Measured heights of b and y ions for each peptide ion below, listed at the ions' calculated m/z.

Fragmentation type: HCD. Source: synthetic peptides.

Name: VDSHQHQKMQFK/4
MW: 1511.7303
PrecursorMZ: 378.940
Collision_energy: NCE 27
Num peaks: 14
147.113 17 y1
215.103 3 b2
294.181 10 y2
341.191 6 y5 2+
404.542 34 y9 3+
433.552 51 y10 3+
471.895 100 y11 3+
473.750 11 y7 2+
537.779 9 y8 2+
553.280 18 y4
606.309 10 y9 2+
649.825 3 y10 2+
681.375 17 y5
809.434 4 y6

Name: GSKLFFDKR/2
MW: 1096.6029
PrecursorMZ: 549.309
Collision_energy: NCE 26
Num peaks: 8
175.119 47 y1
303.214 100 y2
386.240 25 b4
477.282 29 y7 2+
565.309 18 y4
712.378 67 y5
795.404 76 b7
825.462 48 y6

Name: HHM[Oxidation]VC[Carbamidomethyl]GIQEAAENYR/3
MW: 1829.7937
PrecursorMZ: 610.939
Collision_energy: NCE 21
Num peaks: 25
175.119 2 y1
326.656 2 y5 2+
341.133 2 b5 2+
362.175 4 y6 2+
369.644 12 b6 2+
426.186 36 b7 2+
452.225 14 y3
490.215 88 b8 2+
490.725 70 y8 2+
521.229 7 b4
554.737 100 b9 2+
575.778 3 y10 2+
581.268 35 y4
590.255 90 b10 2+
625.774 31 b11 2+
652.305 77 y5
655.793 7 y11 2+
681.260 7 b5
690.295 10 b12 2+
723.342 63 y6
738.281 22 b6
851.365 51 b7
852.385 77 y7
979.424 4 b8
980.443 46 y8

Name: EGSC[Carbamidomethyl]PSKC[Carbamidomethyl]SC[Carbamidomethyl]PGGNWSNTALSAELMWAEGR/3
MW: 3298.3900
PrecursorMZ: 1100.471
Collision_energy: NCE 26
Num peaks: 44
175.119 6 y1
187.071 1 b2
232.140 24 y2
274.103 2 b3
361.183 20 y3
432.220 44 y4
434.134 15 b4
531.187 2 b5
618.299 54 y5
682.755 2 b13 2+
739.776 14 b14 2+
746.314 7 b7
749.340 46 y6
832.816 19 b15 2+
862.424 32 y7
876.332 7 b16 2+
906.344 5 b8
911.433 3 y16 2+
933.354 6 b17 2+
983.877 14 b18 2+
991.467 44 y8
993.376 12 b9
1019.396 14 b19 2+
1062.504 50 y9
1074.002 41 y20 2+
1075.938 9 b20 2+
1119.454 4 b21 2+
1149.536 100 y10
1153.407 47 b10
1154.018 3 y21 2+
1154.973 3 b22 2+
1219.494 6 b23 2+
1262.620 62 y11
1276.036 4 b24 2+
1307.481 4 b12
1333.657 35 y12
1341.597 3 y24 2+
1364.503 5 b13
1434.705 26 y13
1478.546 7 b14
1548.748 14 y14
1635.780 15 y15
1664.625 3 b15
1821.859 2 y16

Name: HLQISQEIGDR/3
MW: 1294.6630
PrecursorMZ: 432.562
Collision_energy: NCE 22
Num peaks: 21
175.119 13 y1
230.629 11 y4 2+
246.650 3 b4 2+
251.150 10 b2
290.166 22 b5 2+
295.151 1 y5 2+
347.167 100 y3
354.195 4 b6 2+
359.180 4 y6 2+
379.209 34 b3
402.696 3 y7 2+
418.717 15 b7 2+
460.251 72 y4
475.259 1 b8 2+
492.293 63 b4
579.325 21 b5
589.294 69 y5
707.383 21 b6
717.353 27 y6
804.385 4 y7
836.426 35 b7

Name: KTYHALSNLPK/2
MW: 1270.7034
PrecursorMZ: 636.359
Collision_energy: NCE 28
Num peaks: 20
147.113 15 y1
230.150 5 b2
244.166 100 y2
393.213 5 b3
440.256 12 y8 2+
521.788 22 y9 2+
530.272 15 b4
558.325 13 y5
563.306 12 b10 2+
572.311 26 y10 2+
601.309 7 b5
671.409 17 y6
714.393 5 b6
742.446 41 y7
801.425 6 b7
879.505 36 y8
915.468 20 b8
1028.552 75 b9
1042.568 30 y9
1143.616 24 y10

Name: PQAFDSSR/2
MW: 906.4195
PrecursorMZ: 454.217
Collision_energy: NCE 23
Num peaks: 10
175.119 2 y1
226.119 56 b2
297.156 16 b3
349.183 17 y3
405.691 7 y7 2+
464.210 11 y4
559.251 10 b5
611.278 21 y5
682.315 100 y6
810.374 24 y7